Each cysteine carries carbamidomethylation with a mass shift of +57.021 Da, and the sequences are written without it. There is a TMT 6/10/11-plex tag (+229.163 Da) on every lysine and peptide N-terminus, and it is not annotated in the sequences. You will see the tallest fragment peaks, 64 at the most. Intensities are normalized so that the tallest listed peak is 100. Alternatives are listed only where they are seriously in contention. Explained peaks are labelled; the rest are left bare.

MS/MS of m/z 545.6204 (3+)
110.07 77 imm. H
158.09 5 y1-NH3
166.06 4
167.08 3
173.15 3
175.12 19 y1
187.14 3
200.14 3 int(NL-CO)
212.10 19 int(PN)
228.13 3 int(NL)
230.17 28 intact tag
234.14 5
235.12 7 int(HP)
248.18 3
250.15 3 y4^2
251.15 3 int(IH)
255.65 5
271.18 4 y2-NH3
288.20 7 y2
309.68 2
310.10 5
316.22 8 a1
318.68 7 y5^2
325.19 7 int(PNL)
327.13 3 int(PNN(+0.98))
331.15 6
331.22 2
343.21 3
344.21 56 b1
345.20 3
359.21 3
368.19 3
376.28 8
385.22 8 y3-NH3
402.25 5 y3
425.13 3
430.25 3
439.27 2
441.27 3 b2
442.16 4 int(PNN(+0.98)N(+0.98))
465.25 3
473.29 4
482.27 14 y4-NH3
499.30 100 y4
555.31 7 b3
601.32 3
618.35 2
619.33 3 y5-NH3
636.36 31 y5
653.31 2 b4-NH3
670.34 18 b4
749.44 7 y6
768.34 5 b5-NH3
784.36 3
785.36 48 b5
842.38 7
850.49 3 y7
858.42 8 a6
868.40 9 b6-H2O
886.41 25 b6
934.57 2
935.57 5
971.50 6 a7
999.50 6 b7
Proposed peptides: {"NPNN(+0.98)N(+0.98)TIHPNLR": "95%"}
Mods: deamidation on N4 and deamidation on N5 | Elemental formula: C66[13C]4H112N21[15N]O23 | Calculated monoisotopic mass: 1633.8375 Da | Share of listed intensity explained: 86% | Cleavages seen: 11 of 11 | Precursor neutral mass: 1633.839 Da

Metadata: Biological source: Mus musculus. The sample: strain: C57BL/6J; material: pancreatic islets.